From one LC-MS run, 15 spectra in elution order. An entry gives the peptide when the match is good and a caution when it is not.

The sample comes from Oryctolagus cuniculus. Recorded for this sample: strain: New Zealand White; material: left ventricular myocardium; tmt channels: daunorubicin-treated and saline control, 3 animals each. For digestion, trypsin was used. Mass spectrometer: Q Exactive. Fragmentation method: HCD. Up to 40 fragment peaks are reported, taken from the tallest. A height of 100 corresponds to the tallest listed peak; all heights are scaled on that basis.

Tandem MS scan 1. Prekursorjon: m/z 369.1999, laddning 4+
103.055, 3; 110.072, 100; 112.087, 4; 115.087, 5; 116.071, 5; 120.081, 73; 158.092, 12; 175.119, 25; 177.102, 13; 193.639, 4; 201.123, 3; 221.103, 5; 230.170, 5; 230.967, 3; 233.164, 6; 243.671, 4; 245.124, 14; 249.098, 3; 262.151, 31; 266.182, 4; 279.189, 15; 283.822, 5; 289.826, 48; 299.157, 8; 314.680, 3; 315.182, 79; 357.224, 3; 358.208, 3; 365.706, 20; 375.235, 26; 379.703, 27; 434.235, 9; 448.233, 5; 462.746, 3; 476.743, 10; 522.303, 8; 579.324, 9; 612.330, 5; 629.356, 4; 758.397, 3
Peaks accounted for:
- 175.119: y1
- 262.151: y2
- 375.235: y3
- 522.303: y4
- 579.324: y5
- 193.639: b1 2+
- 629.356: b3
- 315.182: b3 2+
- 758.397: b4
- 379.703: b4 2+
- 448.233: b5 2+
- 299.157: b5 3+
- 476.743: b6 2+
- 158.092: y1-NH3
- 245.124: y2-NH3
- 357.224: y3-H2O
- 358.208: y3-NH3
- 612.330: b3-NH3
- 201.123: internal-IS
- 110.072: immonium H
- 112.087: immonium R-NH3
- 120.081: immonium F
- 230.170: intact tag
Ranking:
1. (+229.16)-RQDEHGFISR, 0.99
Theoretical neutral mass: 1472.7687 Da | Error: +1.2 ppm | Bond coverage: 8 of 9 | Source protein: Alpha-crystallin B chain (CRYAB, P41316)

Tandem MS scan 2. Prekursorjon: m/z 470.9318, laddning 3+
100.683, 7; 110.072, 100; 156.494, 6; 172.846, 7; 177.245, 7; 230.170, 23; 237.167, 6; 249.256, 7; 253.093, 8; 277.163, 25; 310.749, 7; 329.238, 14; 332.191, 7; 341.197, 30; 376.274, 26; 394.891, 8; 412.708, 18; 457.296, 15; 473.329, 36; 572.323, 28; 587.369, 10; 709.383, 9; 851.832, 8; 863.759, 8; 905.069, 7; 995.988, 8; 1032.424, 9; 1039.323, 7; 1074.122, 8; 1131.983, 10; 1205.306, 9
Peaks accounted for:
- 376.274: y1
- 473.329: y2
- 237.167: y2 2+
- 587.369: y3
- 329.238: b1
- 457.296: b2
- 572.323: b3
- 709.383: b4
- 412.708: b5 2+
- 253.093: internal-N(+0.98)H
- 110.072: immonium H
- 230.170: intact tag
Ranking:
1. (+229.16)-VQN(+0.98)HDNPK(+229.16), 0.99
Theoretical neutral mass: 1409.7669 Da | Error: +4.7 ppm | Bond coverage: 7 of 7 | Source protein: Iron-sulfur clusters transporter ABCB7, mitochondrial (ABCB7, G1TCH9)

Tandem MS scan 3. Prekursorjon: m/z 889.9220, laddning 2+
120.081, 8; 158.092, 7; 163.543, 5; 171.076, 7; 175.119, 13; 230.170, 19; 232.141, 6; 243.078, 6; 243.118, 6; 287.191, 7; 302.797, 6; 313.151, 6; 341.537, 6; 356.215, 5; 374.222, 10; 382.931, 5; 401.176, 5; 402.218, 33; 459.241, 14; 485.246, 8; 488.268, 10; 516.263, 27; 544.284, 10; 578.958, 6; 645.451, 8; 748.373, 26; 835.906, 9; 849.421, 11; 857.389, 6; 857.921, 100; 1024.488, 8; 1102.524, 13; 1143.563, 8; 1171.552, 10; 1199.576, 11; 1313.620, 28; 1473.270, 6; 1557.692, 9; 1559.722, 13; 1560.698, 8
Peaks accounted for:
- 175.119: y1
- 232.141: y2
- 544.284: y6
- 748.373: y8
- 849.421: y9
- 287.191: b1
- 402.218: b2
- 459.241: b3
- 516.263: b4
- 158.092: y1-NH3
- 1102.524: y12-CH4SO
- 1199.576: y13-CH4SO
- 1313.620: y15-CH4SO
- 1024.488: b10-CH4SO
- 1171.552: b11-CH4SO
- 488.268: a4
- 857.921: precursor-CH4SO 2+
- 313.151: internal-P(+15.99)GAA
- 120.081: immonium F
- 230.170: intact tag
Ranking:
1. (+229.16)-GDGGPP(+15.99)GM(+15.99)TGFP(+15.99)GAAGR, 0.50
2. (+229.16)-GDGGP(+15.99)P(+15.99)GMTGFP(+15.99)GAAGR, 0.20
The peaks do not settle the modification site.

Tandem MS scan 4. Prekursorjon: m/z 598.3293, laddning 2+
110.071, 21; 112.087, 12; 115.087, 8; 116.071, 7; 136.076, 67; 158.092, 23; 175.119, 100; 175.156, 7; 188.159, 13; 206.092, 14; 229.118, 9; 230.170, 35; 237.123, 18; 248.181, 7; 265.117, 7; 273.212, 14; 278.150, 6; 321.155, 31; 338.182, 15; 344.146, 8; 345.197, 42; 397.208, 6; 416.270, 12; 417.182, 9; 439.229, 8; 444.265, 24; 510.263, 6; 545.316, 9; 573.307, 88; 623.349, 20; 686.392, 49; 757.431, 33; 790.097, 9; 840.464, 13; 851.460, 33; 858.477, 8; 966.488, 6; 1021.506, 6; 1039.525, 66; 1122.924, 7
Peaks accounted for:
- 175.119: y1
- 338.182: y2
- 439.229: y3
- 510.263: y4
- 623.349: y5
- 851.460: y7
- 345.197: b1
- 444.265: b2
- 573.307: b3
- 686.392: b4
- 757.431: b5
- 858.477: b6
- 158.092: y1-NH3
- 321.155: y2-NH3
- 840.464: b6-H2O
- 416.270: a2
- 545.316: a3
- 229.118: internal-VE
- 237.123: internal-TY-CO
- 265.117: internal-TY
- 112.087: immonium R-NH3
- 136.076: immonium Y
- 230.170: intact tag
Ranking:
1. (+229.16)-DVEIATYR, 0.99
Theoretical neutral mass: 1194.6447 Da | Error: -0.6 ppm | Bond coverage: 7 of 7

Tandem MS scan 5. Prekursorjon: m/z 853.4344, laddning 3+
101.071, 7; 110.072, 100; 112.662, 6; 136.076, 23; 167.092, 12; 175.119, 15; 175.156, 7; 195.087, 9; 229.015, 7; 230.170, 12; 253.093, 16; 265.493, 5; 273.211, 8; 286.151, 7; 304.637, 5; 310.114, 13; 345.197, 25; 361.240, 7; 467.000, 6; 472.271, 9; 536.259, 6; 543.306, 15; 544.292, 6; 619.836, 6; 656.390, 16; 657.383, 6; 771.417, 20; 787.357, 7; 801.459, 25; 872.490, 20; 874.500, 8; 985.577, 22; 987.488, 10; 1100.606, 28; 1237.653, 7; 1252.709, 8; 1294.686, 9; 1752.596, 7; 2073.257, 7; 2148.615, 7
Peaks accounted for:
- 175.119: y1
- 801.459: y7
- 872.490: y8
- 985.577: y9
- 1100.606: y10
- 1237.653: y11
- 1294.686: y12
- 472.271: b2
- 543.306: b3
- 656.390: b4
- 771.417: b5
- 987.488: b7
- 787.357: b12 2+
- 286.151: y2-NH3
- 167.092: internal-GH-CO
- 195.087: internal-GH
- 253.093: internal-HD
- 310.114: internal-GHD
- 101.071: immonium Q
- 110.072: immonium H
- 136.076: immonium Y
- 230.170: intact tag
Ranking:
1. (+229.16)-NQALN(+0.98)TDNYGHDLASVQALQR, 0.90
2. (+229.16)-N(+0.98)QALNTDNYGHDLASVQALQR, 0.10
The peaks do not settle the modification site.
Theoretical neutral mass: 2557.2724 Da | Error: +3.5 ppm | Bond coverage: 12 of 20 | Source protein: Spectrin alpha chain, non-erythrocytic 1 (SPTAN1, G1T346)

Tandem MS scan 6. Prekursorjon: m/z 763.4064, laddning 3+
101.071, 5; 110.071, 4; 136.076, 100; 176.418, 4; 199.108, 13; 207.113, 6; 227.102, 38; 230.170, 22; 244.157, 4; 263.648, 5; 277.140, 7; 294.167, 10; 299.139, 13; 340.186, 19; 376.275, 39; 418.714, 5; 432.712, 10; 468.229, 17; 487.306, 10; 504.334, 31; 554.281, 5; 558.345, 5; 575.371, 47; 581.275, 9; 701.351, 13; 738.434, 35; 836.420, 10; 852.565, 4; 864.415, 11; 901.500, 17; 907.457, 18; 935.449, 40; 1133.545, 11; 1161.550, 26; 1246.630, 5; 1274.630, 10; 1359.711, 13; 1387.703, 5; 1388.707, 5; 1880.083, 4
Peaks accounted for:
- 376.275: y1
- 504.334: y2
- 575.371: y3
- 738.434: y4
- 901.500: y5
- 294.167: b2
- 554.281: b4
- 701.351: b5
- 864.415: b6
- 432.712: b6 2+
- 935.449: b7
- 468.229: b7 2+
- 1161.550: b9
- 581.275: b9 2+
- 1274.630: b10
- 1387.703: b11
- 487.306: y2-NH3
- 244.157: y2-NH3 2+
- 558.345: y3-NH3
- 277.140: b2-NH3
- 836.420: a6
- 907.457: a7
- 1133.545: a9
- 1246.630: a10
- 1359.711: a11
- 199.108: internal-PE-CO
- 227.102: internal-PE
- 340.186: internal-PEL
- 101.071: immonium Q
- 110.071: immonium H
- 136.076: immonium Y
- 230.170: intact tag
- 1388.707: b11 M+1
Ranking:
1. RHPYFYAPELLYYAQK(+229.16), 0.99
Theoretical neutral mass: 2287.1993 Da | Error: -0.8 ppm | Bond coverage: 12 of 15 | Source protein: Albumin (ALB, P49065)

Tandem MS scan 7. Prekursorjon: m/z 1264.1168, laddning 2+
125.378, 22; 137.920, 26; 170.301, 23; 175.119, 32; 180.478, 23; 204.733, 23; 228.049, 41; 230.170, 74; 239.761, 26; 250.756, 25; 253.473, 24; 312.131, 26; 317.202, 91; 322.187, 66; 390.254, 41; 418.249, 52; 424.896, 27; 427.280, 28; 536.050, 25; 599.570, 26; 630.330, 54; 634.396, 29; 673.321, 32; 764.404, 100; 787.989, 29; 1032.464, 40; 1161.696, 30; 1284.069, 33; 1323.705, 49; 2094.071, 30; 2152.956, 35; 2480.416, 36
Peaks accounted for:
- 175.119: y1
- 322.187: y2
- 764.404: y7
- 1323.705: y12
- 317.202: b1
- 418.249: b2
- 630.330: b4
- 1032.464: b8
- 390.254: a2
- 230.170: intact tag
Ranking:
1. (+229.16)-STPDGTEN(+0.98)GDFLALDLGGTNFR, 0.90
Theoretical neutral mass: 2526.2077 Da | Error: +4.5 ppm | Bond coverage: 8 of 21 | Source protein: hexokinase (HK1, G1SRI8)

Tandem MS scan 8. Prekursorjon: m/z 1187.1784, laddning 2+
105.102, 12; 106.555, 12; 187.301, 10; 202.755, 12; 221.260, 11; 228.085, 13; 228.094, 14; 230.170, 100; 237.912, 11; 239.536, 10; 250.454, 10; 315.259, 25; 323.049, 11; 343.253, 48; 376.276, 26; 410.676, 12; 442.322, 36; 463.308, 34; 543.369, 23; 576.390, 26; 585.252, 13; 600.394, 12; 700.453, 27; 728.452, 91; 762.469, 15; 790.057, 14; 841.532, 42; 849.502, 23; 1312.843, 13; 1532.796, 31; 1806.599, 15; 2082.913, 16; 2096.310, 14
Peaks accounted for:
- 376.276: y1
- 463.308: y2
- 576.390: y3
- 762.469: y4
- 849.502: y5
- 343.253: b1
- 442.322: b2
- 543.369: b3
- 600.394: b4
- 728.452: b5
- 841.532: b6
- 315.259: a1
- 700.453: a5
- 585.252: internal-PTEEQ
- 230.170: intact tag
Ranking:
1. (+229.16)-LVTGQIPTEEQVSWLSK(+229.16), 0.99
Theoretical neutral mass: 2372.3357 Da | Error: +2.8 ppm | Bond coverage: 11 of 16 | Source protein: Citrate synthase (CS, A0A5F9DU85)

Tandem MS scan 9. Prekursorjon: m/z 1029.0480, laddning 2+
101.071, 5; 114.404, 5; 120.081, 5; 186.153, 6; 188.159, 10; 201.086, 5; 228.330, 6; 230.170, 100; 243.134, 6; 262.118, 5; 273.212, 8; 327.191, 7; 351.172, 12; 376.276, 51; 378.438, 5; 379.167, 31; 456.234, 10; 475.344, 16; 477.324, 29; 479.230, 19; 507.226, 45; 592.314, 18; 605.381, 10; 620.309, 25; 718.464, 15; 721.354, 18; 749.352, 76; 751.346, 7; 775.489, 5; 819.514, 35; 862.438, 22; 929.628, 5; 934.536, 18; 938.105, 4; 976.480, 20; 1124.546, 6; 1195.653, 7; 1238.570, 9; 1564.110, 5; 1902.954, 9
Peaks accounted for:
- 376.276: y1
- 477.324: y2
- 605.381: y3
- 718.464: y4
- 819.514: y5
- 934.536: y6
- 1195.653: y8
- 379.167: b1
- 507.226: b2
- 620.309: b3
- 749.352: b4
- 862.438: b5
- 976.480: b6
- 1238.570: b8
- 351.172: a1
- 479.230: a2
- 592.314: a3
- 721.354: a4
- 243.134: internal-LE
- 262.118: internal-NF
- 101.071: immonium Q
- 120.081: immonium F
- 230.170: intact tag
Ranking:
1. (+229.16)-C(+45.99)QLEINFN(+0.98)TLQTK(+229.16), 0.99
Theoretical neutral mass: 2056.0739 Da | Error: +3.7 ppm | Bond coverage: 12 of 12

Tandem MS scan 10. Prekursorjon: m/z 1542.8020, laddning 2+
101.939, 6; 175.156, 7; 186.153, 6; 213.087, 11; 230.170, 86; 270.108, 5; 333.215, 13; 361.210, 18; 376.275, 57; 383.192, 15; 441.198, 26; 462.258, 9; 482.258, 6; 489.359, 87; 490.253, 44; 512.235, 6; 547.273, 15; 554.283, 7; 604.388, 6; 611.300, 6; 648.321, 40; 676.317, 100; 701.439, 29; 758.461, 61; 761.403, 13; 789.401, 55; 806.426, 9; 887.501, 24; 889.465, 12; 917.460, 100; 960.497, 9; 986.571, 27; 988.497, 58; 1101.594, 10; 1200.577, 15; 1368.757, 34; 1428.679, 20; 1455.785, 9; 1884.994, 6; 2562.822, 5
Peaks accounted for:
- 376.275: y1
- 489.359: y2
- 604.388: y3
- 701.439: y4
- 758.461: y5
- 887.501: y6
- 986.571: y7
- 1101.594: y8
- 1368.757: y11
- 1455.785: y12
- 361.210: b1
- 490.253: b2
- 547.273: b3
- 676.317: b4
- 789.401: b5
- 917.460: b6
- 988.497: b7
- 1200.577: b9
- 1428.679: b11
- 333.215: a1
- 462.258: a2
- 648.321: a4
- 761.403: a5
- 889.465: a6
- 960.497: a7
- 213.087: internal-PD
- 270.108: internal-GPD
- 383.192: internal-PGID
- 441.198: internal-PDLD
- 482.258: internal-PGIDV
- 554.283: internal-PDLDI
- 611.300: internal-PGIDVE
- 230.170: intact tag
Ranking:
1. (+229.16)-MEGEIQAPDLDISSPGIDVEGPDIK(+229.16) selected as M+1, 0.99
Theoretical neutral mass: 3082.5786 Da | Bond coverage: 19 of 24

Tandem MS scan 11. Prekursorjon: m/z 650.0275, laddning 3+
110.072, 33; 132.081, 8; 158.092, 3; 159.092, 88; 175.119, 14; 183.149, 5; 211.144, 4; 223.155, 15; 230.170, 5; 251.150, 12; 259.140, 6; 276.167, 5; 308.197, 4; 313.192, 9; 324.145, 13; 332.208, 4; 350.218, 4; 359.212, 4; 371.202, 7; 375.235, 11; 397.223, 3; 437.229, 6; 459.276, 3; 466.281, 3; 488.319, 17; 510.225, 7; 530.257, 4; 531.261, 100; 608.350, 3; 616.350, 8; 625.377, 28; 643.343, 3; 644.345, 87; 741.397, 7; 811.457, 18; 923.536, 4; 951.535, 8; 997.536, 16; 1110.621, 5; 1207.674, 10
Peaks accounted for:
- 175.119: y1
- 276.167: y2
- 375.235: y3
- 488.319: y4
- 625.377: y5
- 313.192: y5 2+
- 811.457: y6
- 997.536: y7
- 1110.621: y8
- 1207.674: y9
- 359.212: b1
- 531.261: b3
- 644.345: b4
- 741.397: b5
- 951.535: b7
- 158.092: y1-NH3
- 259.140: y2-NH3
- 608.350: y5-NH3
- 397.223: y6-H2O 2+
- 616.350: a4
- 923.536: a7
- 183.149: internal-LP-CO
- 211.144: internal-LP
- 223.155: internal-HI-CO
- 251.150: internal-HI
- 308.197: internal-LPP
- 324.145: internal-WH
- 350.218: internal-HIV
- 437.229: internal-WHI
- 510.225: internal-WWH
- 110.072: immonium H
- 159.092: immonium W
- 230.170: intact tag
Ranking:
1. (+229.16)-EGDLPPLWWHIVTR, 0.99
Theoretical neutral mass: 1947.0570 Da | Error: +1.9 ppm | Bond coverage: 12 of 13

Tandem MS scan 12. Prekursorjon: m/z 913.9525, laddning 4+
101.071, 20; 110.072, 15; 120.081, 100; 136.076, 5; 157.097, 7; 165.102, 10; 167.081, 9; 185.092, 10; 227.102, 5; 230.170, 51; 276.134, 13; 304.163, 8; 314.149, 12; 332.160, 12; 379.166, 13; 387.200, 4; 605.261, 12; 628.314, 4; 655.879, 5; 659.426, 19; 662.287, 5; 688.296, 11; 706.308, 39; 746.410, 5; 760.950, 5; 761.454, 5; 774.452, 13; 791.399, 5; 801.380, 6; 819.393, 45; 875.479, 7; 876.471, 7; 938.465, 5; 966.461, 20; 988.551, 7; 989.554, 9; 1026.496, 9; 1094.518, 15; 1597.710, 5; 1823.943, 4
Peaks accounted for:
- 379.166: b1
- 605.261: b3
- 706.308: b4
- 819.393: b5
- 966.461: b6
- 1094.518: b7
- 659.426: y4-CH4SO
- 688.296: b4-H2O
- 801.380: b5-H2O
- 791.399: a5
- 938.465: a6
- 157.097: internal-PS-CO
- 167.081: internal-PS-H2O
- 185.092: internal-PS
- 227.102: internal-PE
- 276.134: internal-FQ
- 314.149: internal-PSF-H2O
- 332.160: internal-PSF
- 101.071: immonium Q
- 110.072: immonium H
- 120.081: immonium F
- 136.076: immonium Y
- 230.170: intact tag
Ranking:
1. (+229.16)-C(+45.99)PETLFQPSFIGMESAGIHETTYNSIM(+15.99)K(+229.16) selected as M+1, 0.70
2. (+229.16)-C(+45.99)PETLFQPSFIGM(+15.99)ESAGIHETTYNSIMK(+229.16) selected as M+1, 0.10
The peaks do not settle the modification site.

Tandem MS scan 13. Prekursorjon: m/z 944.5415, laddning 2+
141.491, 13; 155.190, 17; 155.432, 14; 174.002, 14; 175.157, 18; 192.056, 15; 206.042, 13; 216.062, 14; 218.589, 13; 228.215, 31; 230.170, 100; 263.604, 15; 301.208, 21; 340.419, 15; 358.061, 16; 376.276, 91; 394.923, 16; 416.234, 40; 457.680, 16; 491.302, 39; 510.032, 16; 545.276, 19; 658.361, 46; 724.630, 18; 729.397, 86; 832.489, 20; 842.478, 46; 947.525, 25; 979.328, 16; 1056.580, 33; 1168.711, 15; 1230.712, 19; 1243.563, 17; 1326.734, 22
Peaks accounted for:
- 376.276: y1
- 491.302: y2
- 832.489: y5
- 947.525: y6
- 1230.712: y9
- 301.208: b1
- 416.234: b2
- 545.276: b3
- 658.361: b4
- 729.397: b5
- 842.478: b6
- 1056.580: b8
- 230.170: intact tag
Ranking:
1. (+229.16)-ADELALVDVLEDK(+229.16), 0.99
Theoretical neutral mass: 1887.0607 Da | Error: +4.1 ppm | Bond coverage: 10 of 12

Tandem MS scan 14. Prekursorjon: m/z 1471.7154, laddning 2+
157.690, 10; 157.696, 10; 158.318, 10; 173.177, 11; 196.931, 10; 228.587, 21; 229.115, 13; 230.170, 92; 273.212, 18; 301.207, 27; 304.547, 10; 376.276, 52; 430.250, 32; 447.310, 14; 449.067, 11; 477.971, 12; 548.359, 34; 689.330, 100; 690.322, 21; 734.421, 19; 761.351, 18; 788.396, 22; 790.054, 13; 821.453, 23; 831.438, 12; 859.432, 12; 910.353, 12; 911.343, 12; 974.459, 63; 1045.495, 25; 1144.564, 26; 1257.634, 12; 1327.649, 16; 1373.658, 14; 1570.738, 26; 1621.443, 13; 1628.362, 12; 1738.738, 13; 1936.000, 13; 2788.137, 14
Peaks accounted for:
- 376.276: y1
- 447.310: y2
- 548.359: y3
- 734.421: y5
- 821.453: y6
- 1327.649: y10
- 1570.738: y13
- 301.207: b1
- 430.250: b2
- 689.330: b5
- 788.396: b6
- 859.432: b7
- 974.459: b8
- 1045.495: b9
- 1144.564: b10
- 273.212: a1
- 831.438: a7
- 230.170: intact tag
Ranking:
1. (+229.16)-AEGSDVAN(+0.98)AVLDGADC(+45.99)IMLSGETAK(+229.16), 0.99
Theoretical neutral mass: 2941.4125 Da | Error: +1.3 ppm | Bond coverage: 15 of 24

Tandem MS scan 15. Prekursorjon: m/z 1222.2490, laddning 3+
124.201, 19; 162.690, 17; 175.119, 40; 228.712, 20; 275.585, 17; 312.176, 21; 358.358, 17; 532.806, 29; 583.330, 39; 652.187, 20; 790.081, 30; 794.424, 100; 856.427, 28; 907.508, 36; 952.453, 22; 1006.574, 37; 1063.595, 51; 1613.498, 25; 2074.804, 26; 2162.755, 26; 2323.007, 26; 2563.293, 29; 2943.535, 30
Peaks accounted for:
- 175.119: y1
- 312.176: y2
- 583.330: y5
- 856.427: y8
- 794.424: b5
- 907.508: b6
- 1006.574: b7
- 1063.595: b8
Ranking:
1. (+229.16)-SSYLNIVGLVGSIDN(+0.98)DFC(+45.99)GTDM(+15.99)TIGTDSALHR selected as M+1, 0.55
2. (+229.16)-SSYLNIVGLVGSIDNDFC(+45.99)GTDM(+15.99)TIGTDSALHR selected as M+2, 0.30
The 1 Da shift has two readings: isotope or deamidation.
Source protein: ATP-dependent 6-phosphofructokinase, muscle type (PFKM, P00511)